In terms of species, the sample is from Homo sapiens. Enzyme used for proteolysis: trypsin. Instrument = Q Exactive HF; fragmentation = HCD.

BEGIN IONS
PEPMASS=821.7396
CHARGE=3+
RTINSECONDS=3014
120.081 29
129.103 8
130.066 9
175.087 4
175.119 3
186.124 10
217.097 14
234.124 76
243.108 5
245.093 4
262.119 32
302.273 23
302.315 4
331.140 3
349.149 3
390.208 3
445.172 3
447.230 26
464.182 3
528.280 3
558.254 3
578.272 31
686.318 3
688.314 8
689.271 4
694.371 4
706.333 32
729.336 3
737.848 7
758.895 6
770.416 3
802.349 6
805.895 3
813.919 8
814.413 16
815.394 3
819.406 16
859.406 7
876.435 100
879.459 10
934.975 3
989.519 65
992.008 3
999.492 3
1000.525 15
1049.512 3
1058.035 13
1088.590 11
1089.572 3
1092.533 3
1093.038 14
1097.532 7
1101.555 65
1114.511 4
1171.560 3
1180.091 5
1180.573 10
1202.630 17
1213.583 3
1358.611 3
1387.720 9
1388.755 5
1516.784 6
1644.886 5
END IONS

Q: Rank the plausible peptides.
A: NFSDNQLQEGKNVIGLQMGTNR
P(correct): 99%

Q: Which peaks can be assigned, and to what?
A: 175.119 (y1), 390.208 (y3), 447.230 (y4), 578.272 (y5), 706.333 (y6), 819.406 (y7), 876.435 (y8), 989.519 (y9), 1088.590 (y10), 1202.630 (y11), 1387.720 (y13), 694.371 (y13²⁺), 1516.784 (y14), 758.895 (y14²⁺), 1000.525 (y18²⁺), 1058.035 (y19²⁺), 1101.555 (y20²⁺), 262.119 (b2), 349.149 (b3), 464.182 (b4), 688.314 (b12²⁺), 737.848 (b13²⁺), 879.459 (b16²⁺), 859.406 (y8-NH3), 813.919 (y15-H2O²⁺), 814.413 (y15-NH3²⁺), 992.008 (y18-NH3²⁺), 1049.512 (y19-NH3²⁺), 1092.533 (y20-H2O²⁺), 1093.038 (y20-NH3²⁺), 245.093 (b2-NH3), 331.140 (b3-H2O), 802.349 (b7-NH3), 1358.611 (b12-NH3), 729.336 (b13-NH3²⁺), 934.975 (b17-NH3²⁺), 234.124 (a2), 186.124 (int(GK)), 243.108 (int(NQ)), 120.081 (imm(F))

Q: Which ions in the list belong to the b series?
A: b2, b3, b4, b12, b13 and b16.

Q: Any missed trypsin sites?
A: 1 in total, after K11.

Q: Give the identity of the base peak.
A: Ion y8 is the peak at m/z 876.435: the last 8 residues (GLQMGTNR), charge 1+.